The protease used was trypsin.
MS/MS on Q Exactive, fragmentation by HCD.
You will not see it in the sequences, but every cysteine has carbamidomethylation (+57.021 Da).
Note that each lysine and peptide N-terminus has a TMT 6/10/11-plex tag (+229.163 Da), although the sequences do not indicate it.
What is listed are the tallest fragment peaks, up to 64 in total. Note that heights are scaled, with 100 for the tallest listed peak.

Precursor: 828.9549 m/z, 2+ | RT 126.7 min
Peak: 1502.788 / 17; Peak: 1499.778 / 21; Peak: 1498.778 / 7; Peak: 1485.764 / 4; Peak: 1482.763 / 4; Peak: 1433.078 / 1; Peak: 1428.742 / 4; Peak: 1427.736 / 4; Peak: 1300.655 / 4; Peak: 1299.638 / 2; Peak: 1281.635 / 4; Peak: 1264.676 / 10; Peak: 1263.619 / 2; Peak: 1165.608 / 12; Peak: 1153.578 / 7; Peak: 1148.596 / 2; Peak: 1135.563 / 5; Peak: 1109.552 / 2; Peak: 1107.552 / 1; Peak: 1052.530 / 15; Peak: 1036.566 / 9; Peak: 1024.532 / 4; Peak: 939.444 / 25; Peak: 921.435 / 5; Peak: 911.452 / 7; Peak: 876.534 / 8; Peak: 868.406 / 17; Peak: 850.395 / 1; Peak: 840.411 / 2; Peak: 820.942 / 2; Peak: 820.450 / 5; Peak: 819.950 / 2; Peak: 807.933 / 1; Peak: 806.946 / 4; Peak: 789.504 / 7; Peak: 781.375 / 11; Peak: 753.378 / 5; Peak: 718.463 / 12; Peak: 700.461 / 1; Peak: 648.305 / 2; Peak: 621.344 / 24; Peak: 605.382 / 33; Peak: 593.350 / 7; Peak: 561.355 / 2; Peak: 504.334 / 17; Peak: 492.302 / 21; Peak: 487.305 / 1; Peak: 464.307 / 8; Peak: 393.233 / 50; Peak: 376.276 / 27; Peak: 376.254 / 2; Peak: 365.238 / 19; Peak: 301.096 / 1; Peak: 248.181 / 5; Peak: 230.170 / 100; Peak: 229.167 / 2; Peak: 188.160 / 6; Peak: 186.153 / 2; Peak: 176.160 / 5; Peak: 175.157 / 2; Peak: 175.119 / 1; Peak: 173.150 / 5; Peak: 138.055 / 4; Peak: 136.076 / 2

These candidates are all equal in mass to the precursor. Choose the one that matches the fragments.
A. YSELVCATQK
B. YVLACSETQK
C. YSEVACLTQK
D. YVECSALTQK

Option D.

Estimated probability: 99%
Peak assignments: 230.170 = intact tag, 393.233 = b(1), 605.382 = y(3), 376.276 = y(1), 939.444 = b(6), 621.344 = b(3), 492.302 = b(2), 365.238 = a(1), 504.334 = y(2), 868.406 = b(5), 1052.530 = b(7), 718.463 = y(4), 1165.608 = y(8), 781.375 = b(4), 1264.676 = y(9), 1036.566 = y(7), 464.307 = a(2), 876.534 = y(6), 789.504 = y(5), 1153.578 = b(8), 593.350 = a(3), 911.452 = a(6), 921.435 = b(6)-H2O, 753.378 = a(4), 1135.563 = b(8)-H2O, 1024.532 = a(7), 1281.635 = b(9), 136.076 = immonium Y, 840.411 = a(5), 1263.619 = b(9)-H2O, 819.950 = prec-H2O++, 487.305 = y(2)-NH3, 850.395 = b(5)-H2O, 700.461 = y(4)-H2O